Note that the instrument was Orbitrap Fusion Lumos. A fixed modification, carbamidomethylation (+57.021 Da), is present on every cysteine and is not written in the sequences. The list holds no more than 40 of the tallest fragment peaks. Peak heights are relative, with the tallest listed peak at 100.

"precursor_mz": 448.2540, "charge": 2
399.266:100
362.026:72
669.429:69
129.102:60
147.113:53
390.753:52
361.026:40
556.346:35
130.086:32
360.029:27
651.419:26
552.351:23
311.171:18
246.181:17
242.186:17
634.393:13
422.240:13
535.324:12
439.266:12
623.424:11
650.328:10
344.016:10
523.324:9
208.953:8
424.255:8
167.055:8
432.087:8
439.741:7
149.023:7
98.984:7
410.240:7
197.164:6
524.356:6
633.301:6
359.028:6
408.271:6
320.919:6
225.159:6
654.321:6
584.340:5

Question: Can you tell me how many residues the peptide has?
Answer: Number of residues: 7.

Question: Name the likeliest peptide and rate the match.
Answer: KLS(ph)QLVK
Estimated confidence: almost certain

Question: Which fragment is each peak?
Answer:
147.11  y1
246.18  y2
654.32  y5
242.19  b2
650.33  b5
129.10  y1-H2O
130.09  y1-NH3
556.35  y5-H3PO4
669.43  y6-H3PO4
225.16  b2-NH3
552.35  b5-H3PO4
633.30  b5-NH3
651.42  b6-H3PO4
399.27  prec-H3PO4²⁺
439.74  prec-NH3²⁺

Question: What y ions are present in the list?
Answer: y1, y2 and y5.